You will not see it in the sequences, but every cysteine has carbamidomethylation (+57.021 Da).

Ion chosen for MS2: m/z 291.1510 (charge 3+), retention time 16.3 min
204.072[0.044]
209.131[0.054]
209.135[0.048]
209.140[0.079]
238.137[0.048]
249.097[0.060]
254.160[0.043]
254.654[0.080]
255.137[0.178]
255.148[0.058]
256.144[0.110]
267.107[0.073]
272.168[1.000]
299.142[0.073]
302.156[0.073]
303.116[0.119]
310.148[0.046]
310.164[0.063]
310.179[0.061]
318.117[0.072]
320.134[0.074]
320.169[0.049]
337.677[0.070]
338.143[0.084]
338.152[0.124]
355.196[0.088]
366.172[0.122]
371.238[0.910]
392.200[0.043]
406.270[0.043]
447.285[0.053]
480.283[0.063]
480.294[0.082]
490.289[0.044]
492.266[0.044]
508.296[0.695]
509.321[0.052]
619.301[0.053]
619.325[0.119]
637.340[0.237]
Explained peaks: 249.097 EH-H2O internal, 254.160 y2-H2O, 254.654 y4++, 255.148 y2-NH3, 267.107 EH internal, 272.168 y2, 310.164 y5-H2O++, 320.134 AEH-H2O internal, 338.143 AEH internal, 366.172 EHV internal, 371.238 y3, 490.289 y4-H2O, 508.296 y4, 619.325 y5-H2O, 637.340 y5
Best hit: YAEHVPR (99%)
Formula: C39H58N12O11
Calculated mass: 870.4348 Da
Precursor error: -4.2 ppm
Share of listed intensity explained: 67%
Backbone bonds with an ion: 4 of 6
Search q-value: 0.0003
Precursor neutral mass: 870.431 Da
Order taken from the database: Y1-A2, P6-R7

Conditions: Sample source (organism): Candidatus Lokiarchaeum ossiferum. Sample conditions: material: formaldehyde-crosslinked cell lysate; treatment: anti-Lokiactin antibody pull-down; extract: immunoprecipitation, on-bead digest. Digestion protease: trypsin. The instrument in this experiment was timsTOF HT.